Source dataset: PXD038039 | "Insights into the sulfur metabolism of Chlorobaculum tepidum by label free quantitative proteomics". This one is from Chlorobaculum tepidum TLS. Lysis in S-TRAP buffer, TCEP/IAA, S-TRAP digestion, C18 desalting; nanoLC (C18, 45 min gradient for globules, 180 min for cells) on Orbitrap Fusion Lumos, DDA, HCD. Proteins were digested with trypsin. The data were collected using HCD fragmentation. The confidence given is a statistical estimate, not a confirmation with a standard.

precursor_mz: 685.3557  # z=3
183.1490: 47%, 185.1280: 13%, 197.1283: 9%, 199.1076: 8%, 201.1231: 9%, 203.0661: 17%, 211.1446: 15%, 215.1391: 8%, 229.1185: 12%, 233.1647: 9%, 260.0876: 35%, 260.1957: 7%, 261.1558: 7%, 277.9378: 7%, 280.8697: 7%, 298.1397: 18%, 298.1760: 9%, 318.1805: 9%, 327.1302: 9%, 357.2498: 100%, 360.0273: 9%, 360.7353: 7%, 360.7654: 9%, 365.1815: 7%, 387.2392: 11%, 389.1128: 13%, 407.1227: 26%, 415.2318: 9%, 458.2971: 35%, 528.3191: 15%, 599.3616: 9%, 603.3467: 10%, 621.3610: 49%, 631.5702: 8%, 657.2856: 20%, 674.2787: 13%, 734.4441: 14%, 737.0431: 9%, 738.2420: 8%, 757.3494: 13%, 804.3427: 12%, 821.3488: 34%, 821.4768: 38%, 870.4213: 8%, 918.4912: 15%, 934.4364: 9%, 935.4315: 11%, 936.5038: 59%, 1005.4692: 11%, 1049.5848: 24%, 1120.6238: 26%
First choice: SDGM(ox)PIGFIAIDSIYTPIK
Match confidence: firm
Formula: C94H148N20O29S | Theoretical neutral mass: 2053.0442 Da | Matched intensity: 78% | Bonds covered: 14 of 18 | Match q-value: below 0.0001 | Measured neutral mass: 2053.045 Da
Marked peaks:
ion	m/z
y2	260.1957
y3	357.2498
y4	458.2971
y5	621.3610
y6	734.4441
y7	821.4768
y8	936.5038
y9	1049.5848
y10	1120.6238
b2	203.0661
b3	260.0876
b4	407.1227
b7	674.2787
b8	821.3488
b9	934.4364
b10	1005.4692
y5-H2O	603.3467
y8-H2O	918.4912
b4-H2O	389.1128
b8-CH4SO	757.3494
internal-PI-CO	183.1490
internal-IA	185.1280
internal-TP	199.1076
internal-SI	201.1231
internal-PI	211.1446
internal-ID	229.1185
internal-IGF	318.1805
internal-PIGF	415.2318
internal-PIGFI	528.3191
b9 isotope	935.4315